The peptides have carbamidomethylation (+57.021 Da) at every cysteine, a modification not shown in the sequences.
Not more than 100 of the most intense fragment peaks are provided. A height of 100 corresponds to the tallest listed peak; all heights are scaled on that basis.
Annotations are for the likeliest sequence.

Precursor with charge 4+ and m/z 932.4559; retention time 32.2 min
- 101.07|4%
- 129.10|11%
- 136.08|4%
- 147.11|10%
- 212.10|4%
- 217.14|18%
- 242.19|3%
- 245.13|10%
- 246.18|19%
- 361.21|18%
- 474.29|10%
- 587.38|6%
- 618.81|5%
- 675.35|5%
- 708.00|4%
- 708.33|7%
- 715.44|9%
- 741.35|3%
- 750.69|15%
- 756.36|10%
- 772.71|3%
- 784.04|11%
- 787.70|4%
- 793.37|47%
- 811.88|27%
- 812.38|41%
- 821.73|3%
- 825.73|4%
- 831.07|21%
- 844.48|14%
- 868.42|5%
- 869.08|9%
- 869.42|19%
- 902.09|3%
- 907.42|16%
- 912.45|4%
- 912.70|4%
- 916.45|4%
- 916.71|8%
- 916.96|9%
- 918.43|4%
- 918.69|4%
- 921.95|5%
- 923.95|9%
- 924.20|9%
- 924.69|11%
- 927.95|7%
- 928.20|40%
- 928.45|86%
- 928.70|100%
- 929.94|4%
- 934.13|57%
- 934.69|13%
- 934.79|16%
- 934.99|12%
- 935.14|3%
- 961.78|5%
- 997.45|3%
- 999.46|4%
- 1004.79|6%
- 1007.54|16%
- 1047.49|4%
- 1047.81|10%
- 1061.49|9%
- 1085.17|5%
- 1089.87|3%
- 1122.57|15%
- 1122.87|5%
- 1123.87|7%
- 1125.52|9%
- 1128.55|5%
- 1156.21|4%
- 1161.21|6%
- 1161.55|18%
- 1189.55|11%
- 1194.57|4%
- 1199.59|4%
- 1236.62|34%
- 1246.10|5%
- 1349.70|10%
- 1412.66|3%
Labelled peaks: 147.11 y1+, 246.18 y2+, 361.21 y3+, 474.29 y4+, 587.38 y5+, 715.44 y6+, 844.48 y7+, 1007.54 y8+, 1122.57 y9+, 1236.62 y10+, 618.81 y10++, 1349.70 y11+, 675.35 y11++, 1161.55 y28+++, 245.13 b2+, 923.95 b15++, 1061.49 b17++, 708.00 b17+++, 1125.52 b18++, 750.69 b18+++, 1189.55 b19++, 793.37 b19+++, 1246.10 b20++, 831.07 b20+++, 869.08 b21+++, 907.42 b22+++, 961.78 b23+++, 1004.79 b24+++, 1085.17 b26+++, 1122.87 b27+++, 1161.21 b28+++, 129.10 y1-H2O+, 217.14 a2+, 916.45 precursor-CH4SO++++, 927.95 precursor-H2O++++, 928.20 precursor-NH3++++, 101.07 imm. Q, 136.08 imm. Y, 708.33 b17+++ M+1, 869.42 b21+++ M+1, 916.71 precursor-CH4SO++++ M+1, 916.96 precursor-CH4SO++++ M+2, 928.45 precursor-NH3++++ M+1, 928.70 precursor-NH3++++ M+2
Peptide call: MLTDKEREMAEIRDQM(+15.99)QQQLNDYEQLLDVK - 90%; MLTDKEREM(+15.99)AEIRDQMQQQLNDYEQLLDVK - 5%
The fragments leave the site open.
Molecular formula: C155H256N44O56S3
Mass error: +6.6 ppm
Share of listed intensity explained: 69%
Bonds covered: 15 of 29
Protein match: Lamin-B1 (LMNB1, P20700)
Position in protein: 338-367
Measured neutral mass: 3725.794 Da
Residues whose order the peaks leave open: M1-L2, T3-Q15, M16-Q17

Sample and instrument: The sample derives from Homo sapiens. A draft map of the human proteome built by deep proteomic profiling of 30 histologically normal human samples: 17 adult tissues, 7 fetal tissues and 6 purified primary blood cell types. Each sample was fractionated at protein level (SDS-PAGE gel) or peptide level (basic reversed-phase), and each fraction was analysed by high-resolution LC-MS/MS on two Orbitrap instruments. The sample: clinical group: histologically normal; time: fetal; material: ovary; extract: basic reversed-phase peptide fractionation; method: basic reversed-phase fractionation, LTQ Orbitrap Velos; fraction: 20. The protease used was trypsin. Precursor fragmentation: HCD.